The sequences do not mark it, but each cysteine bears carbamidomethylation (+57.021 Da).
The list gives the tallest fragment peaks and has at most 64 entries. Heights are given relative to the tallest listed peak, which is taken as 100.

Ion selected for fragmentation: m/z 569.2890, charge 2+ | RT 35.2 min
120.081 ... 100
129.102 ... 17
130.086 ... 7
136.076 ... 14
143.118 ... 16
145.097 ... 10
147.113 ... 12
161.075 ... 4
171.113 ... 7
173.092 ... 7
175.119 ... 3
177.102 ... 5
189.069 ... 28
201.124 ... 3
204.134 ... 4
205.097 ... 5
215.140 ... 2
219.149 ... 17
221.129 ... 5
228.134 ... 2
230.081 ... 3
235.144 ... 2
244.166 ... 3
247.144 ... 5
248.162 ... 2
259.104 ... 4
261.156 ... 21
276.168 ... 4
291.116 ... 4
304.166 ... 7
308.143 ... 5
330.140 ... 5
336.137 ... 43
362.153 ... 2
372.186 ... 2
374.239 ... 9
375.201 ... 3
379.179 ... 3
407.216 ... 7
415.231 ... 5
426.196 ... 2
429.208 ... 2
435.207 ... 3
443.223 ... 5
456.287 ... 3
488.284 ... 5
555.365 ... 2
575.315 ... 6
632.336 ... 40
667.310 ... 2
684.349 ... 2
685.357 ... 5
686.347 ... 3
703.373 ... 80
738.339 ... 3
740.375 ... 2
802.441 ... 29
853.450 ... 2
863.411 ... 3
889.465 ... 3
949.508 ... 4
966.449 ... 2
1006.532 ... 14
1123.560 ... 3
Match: MGFVAGSNIGGK
Match confidence: 99%
Chemical formula: C49H80N14O15S | Monoisotopic mass: 1136.5648 Da | Explained intensity: 82% | Backbone bonds with an ion: 11 of 11 | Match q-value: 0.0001 | Order not shown by the fragments: none
Fragment matches: imm F (120.08), y1-H2O+ (129.10), y1-NH3+ (130.09), int VA-CO (143.12), y1+ (147.11), a2+ (161.08), int VA (171.11), int GF-CO (177.10), b2+ (189.07), y2+ (204.13), int GF (205.10), int FV-CO (219.15), int NI (228.13), int FV (247.14), int GSN (259.10), y3+ (261.16), int GFV (304.17), a3+ (308.14), int AGSN (330.14), b3+ (336.14), int GSNI (372.19), y4+ (374.24), int GFVA (375.20), b4+ (435.21), y5+ (488.28), y6+ (575.32), y7+ (632.34), y8-H2O+ (685.36), y8-NH3+ (686.35), y8+ (703.37), y9+ (802.44), y10+ (949.51), y11+ (1006.53)

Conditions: Experimental condition: organism: Metallosphaera javensis; material: whole cells; treatment: none (host monoculture). For digestion, trypsin was used. The instrument was Orbitrap Exploris 480, and the fragmentation method was HCD.